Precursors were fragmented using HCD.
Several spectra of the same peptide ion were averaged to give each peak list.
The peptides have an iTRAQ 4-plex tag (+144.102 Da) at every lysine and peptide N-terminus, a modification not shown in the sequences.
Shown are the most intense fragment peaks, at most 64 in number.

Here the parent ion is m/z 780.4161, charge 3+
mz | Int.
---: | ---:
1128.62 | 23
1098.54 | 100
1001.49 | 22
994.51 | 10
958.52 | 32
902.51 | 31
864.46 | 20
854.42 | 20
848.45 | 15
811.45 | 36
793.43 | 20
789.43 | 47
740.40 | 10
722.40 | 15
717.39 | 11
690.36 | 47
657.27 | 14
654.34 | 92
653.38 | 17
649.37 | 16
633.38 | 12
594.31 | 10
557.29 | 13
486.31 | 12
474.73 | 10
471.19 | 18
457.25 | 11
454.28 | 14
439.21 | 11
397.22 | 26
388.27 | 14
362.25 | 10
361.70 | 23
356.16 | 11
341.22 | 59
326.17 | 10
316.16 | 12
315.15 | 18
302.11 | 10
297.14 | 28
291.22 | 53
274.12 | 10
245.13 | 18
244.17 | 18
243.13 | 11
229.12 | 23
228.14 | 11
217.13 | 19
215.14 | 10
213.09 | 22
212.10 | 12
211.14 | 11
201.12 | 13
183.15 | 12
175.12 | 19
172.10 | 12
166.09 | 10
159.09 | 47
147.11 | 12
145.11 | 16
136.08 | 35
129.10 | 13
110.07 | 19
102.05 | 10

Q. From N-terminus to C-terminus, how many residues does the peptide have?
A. The peptide is 22 residues long.

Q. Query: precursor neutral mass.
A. The neutral mass is 2338.226 Da, from (m/z − 1.00728) × 3.

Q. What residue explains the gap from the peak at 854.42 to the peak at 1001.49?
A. The gap amounts to 147.07; the matching residue is phenylalanine (F) at residue mass 147.07.

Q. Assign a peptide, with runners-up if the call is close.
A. {"TPGGPVSAFLGIPFAEPPMGPR": "99%"}

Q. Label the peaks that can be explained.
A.
175.12,y1
557.29,y5
654.34,y6
854.42,y8
1001.49,y9
1098.54,y10
457.25,b4
653.38,b6
740.40,b7
811.45,b8
958.52,b9
1128.62,b11
722.40,b7-H2O
793.43,b8-H2O
212.10,int. PGG
316.16,int. PFA
102.05,Imm-E
145.11,cleaved tag

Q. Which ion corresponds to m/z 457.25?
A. The peak at m/z 457.25 comes from b4, that is, the first 4 residues (TPGG), charge 1+.

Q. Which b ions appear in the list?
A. b4, b6, b7, b8, b9 and b11.

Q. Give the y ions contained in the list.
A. y1, y5, y6, y8, y9 and y10.